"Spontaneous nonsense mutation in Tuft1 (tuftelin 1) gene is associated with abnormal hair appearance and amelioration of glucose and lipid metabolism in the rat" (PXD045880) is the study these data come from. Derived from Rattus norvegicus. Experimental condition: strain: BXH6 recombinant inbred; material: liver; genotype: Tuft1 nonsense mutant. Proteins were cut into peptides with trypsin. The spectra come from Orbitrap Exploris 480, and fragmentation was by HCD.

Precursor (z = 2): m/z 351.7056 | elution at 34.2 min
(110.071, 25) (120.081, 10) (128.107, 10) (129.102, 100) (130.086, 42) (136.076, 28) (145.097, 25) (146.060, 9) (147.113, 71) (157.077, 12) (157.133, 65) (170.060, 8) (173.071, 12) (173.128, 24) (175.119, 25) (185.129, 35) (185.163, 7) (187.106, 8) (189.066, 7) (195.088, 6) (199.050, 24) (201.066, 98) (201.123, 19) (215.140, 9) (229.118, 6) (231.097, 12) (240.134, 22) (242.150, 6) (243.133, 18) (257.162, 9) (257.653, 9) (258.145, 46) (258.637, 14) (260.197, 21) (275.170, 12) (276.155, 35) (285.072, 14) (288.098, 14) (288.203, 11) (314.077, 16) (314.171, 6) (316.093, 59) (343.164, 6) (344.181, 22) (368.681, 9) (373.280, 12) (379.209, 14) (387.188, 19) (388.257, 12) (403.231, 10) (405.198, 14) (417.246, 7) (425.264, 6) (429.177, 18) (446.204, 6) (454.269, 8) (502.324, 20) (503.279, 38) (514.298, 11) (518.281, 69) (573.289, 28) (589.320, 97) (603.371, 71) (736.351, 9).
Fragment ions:
147.113 → y1
275.170 → y3
518.281 → y5
589.320 → y6
185.129 → b2
242.150 → b3
129.102 → y1-H2O
130.086 → y1-NH3
187.106 → y2-NH3
257.162 → y3-H2O
258.145 → y3-NH3
157.133 → a2
Call: LAGWAGK, fairly high
Modifications: none
Elemental formula: C33H51N9O8
Theoretical neutral mass: 701.3861 Da
Precursor error: +15.1 ppm
Share of listed intensity explained: 37%
Backbone bonds with an ion: 5 of 6
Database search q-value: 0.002
Measured neutral mass: 701.397 Da
Residues whose order the peaks leave open: A5-G6